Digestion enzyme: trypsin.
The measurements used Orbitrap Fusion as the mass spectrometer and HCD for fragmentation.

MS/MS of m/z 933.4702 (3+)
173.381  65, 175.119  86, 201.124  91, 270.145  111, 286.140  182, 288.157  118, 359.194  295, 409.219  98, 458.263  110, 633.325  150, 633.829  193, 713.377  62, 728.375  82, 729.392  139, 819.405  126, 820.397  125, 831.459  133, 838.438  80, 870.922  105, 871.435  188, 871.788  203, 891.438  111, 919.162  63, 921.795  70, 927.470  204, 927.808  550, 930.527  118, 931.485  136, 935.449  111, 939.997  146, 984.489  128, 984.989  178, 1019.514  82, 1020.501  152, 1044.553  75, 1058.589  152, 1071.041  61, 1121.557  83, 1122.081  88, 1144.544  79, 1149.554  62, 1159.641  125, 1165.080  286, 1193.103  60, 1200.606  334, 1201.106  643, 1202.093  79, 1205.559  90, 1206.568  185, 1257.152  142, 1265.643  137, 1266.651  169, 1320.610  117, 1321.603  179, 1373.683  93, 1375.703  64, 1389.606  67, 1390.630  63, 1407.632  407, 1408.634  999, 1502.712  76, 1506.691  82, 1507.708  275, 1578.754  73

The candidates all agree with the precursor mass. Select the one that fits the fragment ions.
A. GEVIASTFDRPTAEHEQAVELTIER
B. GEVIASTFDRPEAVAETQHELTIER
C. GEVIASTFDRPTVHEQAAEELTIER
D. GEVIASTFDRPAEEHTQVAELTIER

D: GEVIASTFDRPAEEHTQVAELTIER.

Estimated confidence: 99%
Identified fragments: 175.119 (y1) | 286.140 (b3) | 713.377 (y12^2) | 820.397 (b15^2) | 831.459 (y7) | 870.922 (b16^2) | 927.470 (prec-H2O^3) | 927.808 (prec-NH3^3) | 930.527 (y8) | 931.485 (y16-NH3^2) | 939.997 (y16^2) | 984.489 (b18^2) | 984.989 (b18^2 iso1) | 1058.589 (y9) | 1071.041 (y18^2) | 1121.557 (y19^2) | 1159.641 (y10) | 1165.080 (y20^2) | 1200.606 (y21^2) | 1201.106 (y21^2 iso1) | 1257.152 (y22^2) | 1373.683 (b13) | 1502.712 (b14)
Probably mixed in: SSLAVSDGEQYGYVAYR, charge 2, m/z 932.94; its peaks: 288.157 (b3) | 359.194 (b4) | 409.219 (y3) | 458.263 (b5) | 728.375 (y6) | 891.438 (y7) | 1205.559 (y10) | 1407.632 (y12) | 1506.691 (y13)